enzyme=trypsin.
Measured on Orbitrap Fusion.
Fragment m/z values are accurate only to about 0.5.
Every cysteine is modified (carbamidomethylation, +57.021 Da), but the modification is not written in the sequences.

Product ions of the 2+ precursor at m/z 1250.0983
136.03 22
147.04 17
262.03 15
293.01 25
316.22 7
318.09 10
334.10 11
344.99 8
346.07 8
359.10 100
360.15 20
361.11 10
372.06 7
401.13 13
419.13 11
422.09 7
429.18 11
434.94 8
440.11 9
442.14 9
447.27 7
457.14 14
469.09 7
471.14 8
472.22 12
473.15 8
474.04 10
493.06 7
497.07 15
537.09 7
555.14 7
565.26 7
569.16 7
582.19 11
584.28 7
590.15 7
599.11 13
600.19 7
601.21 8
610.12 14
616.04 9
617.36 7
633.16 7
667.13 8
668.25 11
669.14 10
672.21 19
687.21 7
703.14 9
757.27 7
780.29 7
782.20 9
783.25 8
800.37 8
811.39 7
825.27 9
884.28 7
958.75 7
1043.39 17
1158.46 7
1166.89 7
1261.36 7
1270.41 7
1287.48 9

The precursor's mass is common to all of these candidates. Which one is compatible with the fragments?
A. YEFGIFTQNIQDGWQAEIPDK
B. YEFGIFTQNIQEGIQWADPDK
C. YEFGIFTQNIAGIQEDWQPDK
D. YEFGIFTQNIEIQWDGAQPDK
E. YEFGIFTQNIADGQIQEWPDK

It's A: YEFGIFTQNIQDGWQAEIPDK. Matched ions (b and y): 14 for A, 10 for B, 9 for C, 8 for D and 9 for E.

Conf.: confident, 99%
What each peak is: y1 = 147.04; y2 = 262.03; b2 = 293.01; y3 = 359.10; y3 isotope = 360.15; b3-H2O = 422.09; b3 = 440.11; a4 = 469.09; y4 = 472.22; b4 = 497.07; a5 = 582.19; y5-NH3 = 584.28; y5 = 601.21; b5 = 610.12; y6 = 672.21; b6 = 757.27; y7 = 800.37; y9 = 1043.39; y10 = 1158.46